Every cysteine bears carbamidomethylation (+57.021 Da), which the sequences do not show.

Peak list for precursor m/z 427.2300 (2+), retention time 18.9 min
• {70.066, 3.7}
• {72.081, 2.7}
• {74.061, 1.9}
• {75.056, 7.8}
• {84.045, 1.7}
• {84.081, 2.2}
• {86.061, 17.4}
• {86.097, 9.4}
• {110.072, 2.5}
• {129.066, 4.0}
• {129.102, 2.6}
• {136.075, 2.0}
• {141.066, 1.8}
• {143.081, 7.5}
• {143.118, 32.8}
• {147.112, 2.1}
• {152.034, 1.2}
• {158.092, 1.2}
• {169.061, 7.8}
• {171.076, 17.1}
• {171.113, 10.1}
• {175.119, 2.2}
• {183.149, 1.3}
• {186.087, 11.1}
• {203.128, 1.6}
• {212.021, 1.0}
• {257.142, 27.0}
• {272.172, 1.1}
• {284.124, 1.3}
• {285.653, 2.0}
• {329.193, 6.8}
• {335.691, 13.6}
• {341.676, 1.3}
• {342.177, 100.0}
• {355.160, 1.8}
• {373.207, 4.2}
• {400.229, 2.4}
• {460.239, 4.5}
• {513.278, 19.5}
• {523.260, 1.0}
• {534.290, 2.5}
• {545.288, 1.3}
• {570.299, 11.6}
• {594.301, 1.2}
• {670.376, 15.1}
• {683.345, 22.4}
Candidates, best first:
1. GLPGEAGPR - probable
PTMs: none
Elemental formula: C36H60N12O12
Error: +0.1 ppm
Matched intensity: 51%
Cleavages seen: 5 of 8
Protein match: Collagen alpha-1(XI) chain (COL11A1, P12107)
Protein's organism: Homo sapiens
Order taken from the database: G1-L2, P3-E5
Annotated peaks: 175.12 y1; 272.17 y2; 329.19 y3; 400.23 y4; 683.35 y7; 342.18 y7^2; 171.11 b2; 158.09 y1-NH3; 143.12 a2; 129.07 internal-AG; 284.12 internal-PGE; 355.16 internal-PGEA; 70.07 Imm-P; 84.05 Imm-E-H2O; 86.10 Imm-L/I

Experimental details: The sample is from Homo sapiens. Recorded for this sample: material: nasal mucosa tissue; clinical group: chronic rhinosinusitis. Proteins were proteolysed with trypsin. Fragmentation by HCD; spectra measured on Q Exactive HF.